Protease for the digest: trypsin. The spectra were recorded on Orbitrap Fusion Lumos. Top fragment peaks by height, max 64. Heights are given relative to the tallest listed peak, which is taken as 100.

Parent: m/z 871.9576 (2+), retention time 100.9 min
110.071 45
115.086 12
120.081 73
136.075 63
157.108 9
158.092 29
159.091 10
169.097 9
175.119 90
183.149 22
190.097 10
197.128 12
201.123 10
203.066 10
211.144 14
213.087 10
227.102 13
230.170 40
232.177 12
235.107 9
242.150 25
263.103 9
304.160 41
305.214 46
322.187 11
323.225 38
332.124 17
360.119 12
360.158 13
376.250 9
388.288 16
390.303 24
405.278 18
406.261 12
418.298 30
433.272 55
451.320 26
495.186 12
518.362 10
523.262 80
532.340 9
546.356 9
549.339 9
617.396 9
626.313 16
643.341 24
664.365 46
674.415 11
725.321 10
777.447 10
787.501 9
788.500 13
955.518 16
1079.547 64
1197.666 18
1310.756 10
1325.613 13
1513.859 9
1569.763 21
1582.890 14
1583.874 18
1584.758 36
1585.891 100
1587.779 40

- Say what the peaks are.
  120.081 immonium F, 157.108 y1-H2O, 158.092 y1-NH3, 175.119 y1, 305.214 tag ion, 322.187 y2, 360.158 int MDL, 390.303 a1, 418.298 b1, 523.262 y4, 549.339 b2, 664.365 b3, 725.321 y6, 777.447 b4, 1079.547 y9, 1325.613 y11

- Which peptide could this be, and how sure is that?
  [TMTpro]-LMDLQLSDSNFR
P(correct): 0.99

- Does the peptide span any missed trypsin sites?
  No site was missed.